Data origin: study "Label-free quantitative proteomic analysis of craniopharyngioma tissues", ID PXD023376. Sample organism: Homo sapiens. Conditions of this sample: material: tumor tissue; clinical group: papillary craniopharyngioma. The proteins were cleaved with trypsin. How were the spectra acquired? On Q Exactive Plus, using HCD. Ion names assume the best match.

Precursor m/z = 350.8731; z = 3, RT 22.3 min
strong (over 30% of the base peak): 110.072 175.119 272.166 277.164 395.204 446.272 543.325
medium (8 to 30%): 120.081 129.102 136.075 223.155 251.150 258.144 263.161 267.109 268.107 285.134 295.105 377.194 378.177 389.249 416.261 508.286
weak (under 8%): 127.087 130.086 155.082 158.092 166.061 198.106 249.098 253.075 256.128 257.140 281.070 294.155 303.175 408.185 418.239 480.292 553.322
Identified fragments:
| m/z | ion |
|---|---|
| 175.119 | y1 +R |
| 389.249 | y3 +TL |
| 446.272 | y4 +G |
| 543.325 | y5 +P |
| 272.166 | y5^2+ |
| 258.144 | b2 +KE |
| 395.204 | b3 +H |
| 198.106 | b3^2+ |
| 508.286 | b4 +I |
| 303.175 | b5^2+ +P |
| 158.092 | y1-NH3 |
| 263.161 | y5-H2O^2+ |
| 377.194 | b3-H2O |
| 378.177 | b3-NH3 |
| 480.292 | a4 |
| 127.087 | internal PG-CO |
| 155.082 | internal PG |
| 223.155 | internal HI-CO |
| 249.098 | internal EH-H2O |
| 251.150 | internal HI |
| 256.128 | internal PGT |
| 267.109 | internal EH |
| 110.072 | immonium H |
Proposed sequence: KEHIPGTLR
Estimated probability: 99%
Chemical formula: C46H79N15O13; Calculated mass: 1049.5982 Da; Share of listed intensity explained: 74%; Cleavages seen: 6 of 8; Protein: Pyruvate dehydrogenase protein X component, mitochondrial (PDHX, O00330); Position in protein: 173-181